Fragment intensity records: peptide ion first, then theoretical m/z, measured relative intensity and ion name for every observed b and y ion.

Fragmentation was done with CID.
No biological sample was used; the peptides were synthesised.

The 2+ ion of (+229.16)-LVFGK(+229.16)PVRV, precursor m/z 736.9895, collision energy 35
343.25; 9% <b1+> | 414.29; 1% <y5++> | 442.32; 9% <b2+> | 442.80; 3% <y6++>
470.31; 4% <y4+> | 502.34; 2% <b5++> | 516.33; 2% <y7++> | 565.87; 2% <y8++>
589.39; 4% <b3+> | 600.40; 3% <b7++> | 646.41; 4% <b4+> | 678.45; 100% <b8++>
884.59; 5% <y6+> | 1003.67; 4% <b5+> | 1031.66; 12% <y7+> | 1130.72; 10% <y8+>
1199.79; 2% <b7+>

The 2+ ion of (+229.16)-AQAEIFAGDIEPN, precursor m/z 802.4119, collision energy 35
230.11; 20% <y2+> | 359.16; 9% <y3+> | 472.24; 2% <y4+> | 587.27; 71% <y5+>
629.35; 4% <b4+> | 644.29; 7% <y6+> | 715.33; 9% <y7+> | 742.43; 22% <b5+>
862.39; 11% <y8+> | 889.50; 13% <b6+> | 960.54; 15% <b7+> | 975.48; 2% <y9+>
1017.56; 4% <b8+> | 1132.58; 9% <b9+> | 1245.67; 27% <b10+> | 1374.71; 100% <b11+>

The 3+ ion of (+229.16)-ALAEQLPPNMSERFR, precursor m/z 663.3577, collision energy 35
239.65; 12% <y3++> | 301.21; 10% <b1+> | 304.17; 2% <y4++> | 322.19; 4% <y2+>
347.69; 2% <y5++> | 413.21; 3% <y6++> | 414.29; 18% <b2+> | 470.23; 4% <y7++>
478.29; 4% <y3+> | 485.33; 24% <b3+> | 518.75; 7% <y8++> | 567.28; 100% <y9++>
607.33; 9% <y4+> | 614.37; 43% <b4+> | 623.82; 15% <y10++> | 687.85; 12% <y11++>
694.36; 5% <y5+> | 742.43; 82% <b5+> | 752.37; 5% <y12++> | 787.89; 11% <y13++>
825.40; 7% <y6+> | 833.94; 21% <b13++> | 844.43; 24% <y14++> | 855.51; 59% <b6+>
907.48; 23% <b14++> | 939.45; 3% <y7+> | 952.57; 3% <b7+> | 1036.50; 11% <y8+>
1133.55; 12% <y9+> | 1163.66; 1% <b9+> | 1510.78; 2% <b12+>

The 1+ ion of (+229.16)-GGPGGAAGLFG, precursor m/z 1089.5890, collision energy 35
344.21; 15% <b2+> | 393.21; 2% <y4+> | 441.27; 4% <b3+> | 498.29; 23% <b4+>
555.31; 55% <b5+> | 626.35; 84% <b6+> | 697.38; 73% <b7+> | 746.38; 10% <y9+>
754.40; 99% <b8+> | 803.40; 8% <y10+> | 867.49; 100% <b9+> | 1014.56; 19% <b10+>

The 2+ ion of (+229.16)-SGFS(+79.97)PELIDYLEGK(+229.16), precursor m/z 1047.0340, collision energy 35
317.20; 2% <b1+> | 374.22; 5% <b2+> | 376.28; 4% <y1+> | 433.30; 14% <y2+>
521.29; 8% <b3+> | 562.34; 8% <y3+> | 590.34; 98% <y8++> | 675.42; 5% <y4+>
688.29; 3% <b4+> | 838.49; 52% <y5+> | 914.39; 7% <b6+> | 953.51; 33% <y6+>
1027.47; 5% <b7+> | 1066.60; 14% <y7+> | 1140.55; 8% <b8+> | 1179.68; 14% <y8+>
1255.58; 18% <b9+> | 1308.72; 1% <y9+> | 1405.78; 100% <y10+> | 1418.64; 2% <b10+>
1531.73; 2% <b11+> | 1572.78; 2% <y11+> | 1660.77; 4% <b12+> | 1776.87; 2% <y13+>

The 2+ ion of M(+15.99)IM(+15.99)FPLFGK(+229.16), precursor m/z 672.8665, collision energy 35
261.13; 8% <b2+> | 376.28; 36% <y1+> | 395.75; 5% <y5++> | 408.16; 24% <b3+>
433.30; 42% <y2+> | 469.29; 4% <y6++> | 542.81; 16% <y7++> | 555.23; 35% <b4+>
580.37; 24% <y3+> | 599.35; 6% <y8++> | 652.28; 9% <b5+> | 693.45; 6% <y4+>
765.37; 15% <b6+> | 790.50; 100% <y5+> | 912.44; 27% <b7+> | 937.57; 34% <y6+>
969.46; 13% <b8+> | 1084.61; 16% <y7+>

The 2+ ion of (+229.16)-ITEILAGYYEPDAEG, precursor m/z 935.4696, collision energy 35
488.20; 80% <y5+> | 617.24; 40% <y6+> | 686.43; 60% <b4+> | 780.30; 80% <y7+>
799.51; 80% <b5+> | 870.55; 80% <b6+> | 1000.39; 40% <y9+> | 1071.43; 20% <y10+>
1090.63; 100% <b8+> | 1253.70; 60% <b9+> | 1382.74; 100% <b10+>

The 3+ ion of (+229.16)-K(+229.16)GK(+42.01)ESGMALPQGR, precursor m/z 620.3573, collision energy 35
232.14; 1% <y2+> | 294.22; 3% <b1++> | 322.73; 2% <b2++> | 360.20; 1% <y3+>
407.78; 13% <b3++> | 457.25; 28% <y4+> | 458.74; 30% <y9++> | 472.30; 27% <b4++>
515.82; 22% <b5++> | 544.33; 33% <b6++> | 570.34; 11% <y5+> | 587.43; 5% <b1+>
608.31; 6% <y11++> | 609.85; 18% <b7++> | 636.82; 3% <y12++> | 641.37; 14% <y6+>
644.45; 4% <b2+> | 645.37; 100% <b8++> | 701.91; 69% <b9++> | 750.44; 1% <b10++>
772.41; 6% <y7+> | 814.56; 7% <b3+> | 829.43; 13% <y8+> | 842.98; 13% <b12++>
916.47; 22% <y9+> | 943.60; 2% <b4+> | 1045.51; 7% <y10+> | 1087.65; 1% <b6+>
1272.64; 4% <y12+> | 1289.73; 1% <b8+> | 1402.81; 2% <b9+>

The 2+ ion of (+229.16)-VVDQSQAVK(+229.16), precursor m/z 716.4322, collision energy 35
329.24; 19% <b1+> | 376.28; 54% <y1+> | 428.31; 13% <b2+> | 445.27; 1% <y6++>
475.34; 15% <y2+> | 543.33; 100% <b3+> | 546.38; 24% <y3+> | 552.32; 2% <y8++>
671.39; 44% <b4+> | 674.44; 25% <y4+> | 758.42; 7% <b5+> | 761.47; 18% <y5+>
886.48; 12% <b6+> | 889.53; 63% <y6+> | 957.52; 21% <b7+> | 1004.56; 24% <y7+>
1056.59; 31% <b8+> | 1103.63; 27% <y8+>

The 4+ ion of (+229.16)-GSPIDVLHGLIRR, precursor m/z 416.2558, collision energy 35
222.66; 22% <y3++> | 251.16; 1% <y6+++> | 279.20; 6% <y4++> | 288.86; 2% <y7+++>
307.71; 2% <y5++> | 321.88; 7% <y8+++> | 360.22; 7% <y9+++> | 374.22; 18% <b2+>
376.24; 17% <y6++> | 432.78; 21% <y7++> | 471.28; 2% <b3+> | 482.31; 9% <y8++>
539.83; 100% <y9++> | 584.36; 3% <b4+> | 596.37; 3% <y10++> | 699.39; 6% <b5+>
798.46; 1% <b6+>

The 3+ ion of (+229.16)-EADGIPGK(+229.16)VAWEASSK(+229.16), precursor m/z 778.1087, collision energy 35
359.21; 8% <b1+> | 376.28; 10% <y1+> | 430.25; 6% <b2+> | 463.31; 8% <y2+>
545.28; 68% <b3+> | 550.34; 15% <y3+> | 602.30; 16% <b4+> | 613.86; 31% <b8++>
621.38; 28% <y4+> | 663.40; 25% <b9++> | 698.91; 27% <b10++> | 715.38; 45% <b5+>
732.43; 9% <y9++> | 750.42; 25% <y5+> | 760.95; 8% <y10++> | 791.95; 15% <b11++>
809.47; 60% <y11++> | 812.44; 1% <b6+> | 856.47; 37% <b12++> | 866.01; 4% <y12++>
869.46; 3% <b7+> | 891.99; 16% <b13++> | 894.52; 100% <y13++> | 935.51; 5% <b14++>
936.50; 32% <y6+> | 952.04; 10% <y14++> | 979.03; 5% <b15++> | 987.56; 18% <y15++>
1007.54; 20% <y7+> | 1106.60; 8% <y8+> | 1226.71; 1% <b8+> | 1325.78; 2% <b9+>
1396.82; 3% <b10+> | 1463.86; 3% <y9+> | 1617.94; 3% <y11+>